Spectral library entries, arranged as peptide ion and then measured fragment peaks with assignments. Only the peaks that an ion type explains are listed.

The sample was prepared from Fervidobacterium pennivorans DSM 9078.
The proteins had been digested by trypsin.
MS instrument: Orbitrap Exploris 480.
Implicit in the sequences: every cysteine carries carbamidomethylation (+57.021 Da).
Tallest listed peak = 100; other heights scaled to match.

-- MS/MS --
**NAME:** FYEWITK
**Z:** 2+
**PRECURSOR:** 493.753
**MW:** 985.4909
# Mass	Rel. Int.	label
120.081	100	Imm-F
129.102	39	y1-H2O
130.086	11	y1-NH3
136.076	40	Imm-Y
147.113	19	y1
159.092	7	Imm-W
230.150	3	y2-H2O
248.161	14	y2
283.144	22	a2
361.244	6	y3
547.321	5	y4
658.357	5	y5-H2O
676.363	10	y5
839.427	8	y6
Confidence in the match: 0.99

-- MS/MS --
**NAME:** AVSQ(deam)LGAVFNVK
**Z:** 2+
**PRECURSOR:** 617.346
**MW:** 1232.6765
# Mass	Rel. Int.	label
120.081	24	Imm-F
129.102	41	y1-H2O
130.086	18	y1-NH3
143.118	100	a2
147.113	40	y1
171.113	50	b2
228.134	8	GAV internal
240.134	11	b3-H2O
242.151	8	LGA internal
246.181	7	y2
258.144	24	b3
330.164	9	SQ(deam)L internal
343.198	6	y3-NH3
360.225	16	y3
361.186	6	VFN internal
369.175	21	b4-H2O
371.192	6	Q(deam)LGA internal
387.186	13	b4
490.261	5	y4-NH3
507.291	23	y4
606.360	15	y5
677.392	11	y6
734.418	69	y7
847.504	37	y8
976.538	9	y9
1063.580	33	y10
Confidence in the match: 0.99

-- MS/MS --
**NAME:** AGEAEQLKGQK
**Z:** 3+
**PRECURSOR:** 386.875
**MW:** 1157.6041
# Mass	Rel. Int.	label
129.066	58	b2
129.102	100	y1-H2O
130.086	31	y1-NH3
147.113	56	y1
158.093	10	GQ-CO internal
159.076	48	GE-CO internal
173.092	39	EA-CO internal
183.076	11	EA-H2O internal
186.087	5	GQ internal
187.072	75	GE internal
201.087	31	EA internal
230.115	9	a3
240.099	17	b3-H2O
242.186	7	LK internal
257.161	7	y2-H2O
258.109	32	b3
258.145	9	y2-NH3
314.182	6	y3-H2O
329.146	17	b4
332.192	44	y3
342.710	18	y6-NH3^2
406.737	25	y7-H2O^2
415.742	11	y7^2
427.265	4	QLKG internal
440.182	5	b5-H2O
443.260	8	y4-NH3
451.260	48	y8^2
460.287	37	y4
506.777	25	y9-H2O^2
515.783	8	y9^2
544.291	37	y10^2
556.346	7	y5-NH3
573.372	26	y5
684.409	24	y6-NH3
701.432	24	y6
812.466	7	y7-H2O
813.451	7	y7-NH3
830.473	29	y7
884.490	9	y8-NH3
901.511	31	y8
Confidence in the match: 0.99